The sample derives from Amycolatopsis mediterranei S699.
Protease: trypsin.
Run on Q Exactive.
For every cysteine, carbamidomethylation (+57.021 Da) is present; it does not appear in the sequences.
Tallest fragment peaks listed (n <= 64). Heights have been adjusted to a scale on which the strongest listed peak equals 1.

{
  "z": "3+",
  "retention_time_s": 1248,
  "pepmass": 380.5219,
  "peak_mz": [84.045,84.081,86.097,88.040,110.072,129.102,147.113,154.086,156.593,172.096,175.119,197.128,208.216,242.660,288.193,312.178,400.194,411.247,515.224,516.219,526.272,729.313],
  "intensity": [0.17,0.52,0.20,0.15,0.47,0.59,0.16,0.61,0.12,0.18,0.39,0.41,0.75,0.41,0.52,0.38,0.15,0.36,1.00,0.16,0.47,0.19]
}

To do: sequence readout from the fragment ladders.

The precursor m/z of 380.5219 at charge 3+ translates to a neutral mass of 1138.544 Da.

y ions read from the C-terminal end; the starting point is water plus a proton (19.018):
y1 175.119: +156.101 = R
y2 312.178: +137.059 = H
y3 411.247: +99.069 = V
y4 526.272: +115.025 = D
Intact peptide (MH+) less the final y ion: 613.28 = an unread stretch

Stepping through the b ions from the N-terminus, beginning from a proton (1.007):
b? 400.194: +399.187 = an unread stretch
b? 515.224: +115.030 = D
b? 729.313: +214.089 = a gap that may be D + V (this step gives no order)
Going from the last b ion to the whole peptide (MH+ minus water): 392.23 = an unread stretch

From b 515.224, y 526.272 and the neutral mass: 99.06 = V

From these steps alone: [399.187]DVDVHR.

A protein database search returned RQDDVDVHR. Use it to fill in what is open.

RQD accounts for the 399.187 gap (calc. 399.187).
The peptide's calculated mass is 1138.548 Da.

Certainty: confident
Assignments: immonium Q-NH3 = 84.045, immonium D = 88.040, immonium H = 110.072, y2^2 = 156.593, y1 = 175.119, y2 = 312.178, b3 = 400.194, y3 = 411.247, b4 = 515.224, y4 = 526.272, b6 = 729.313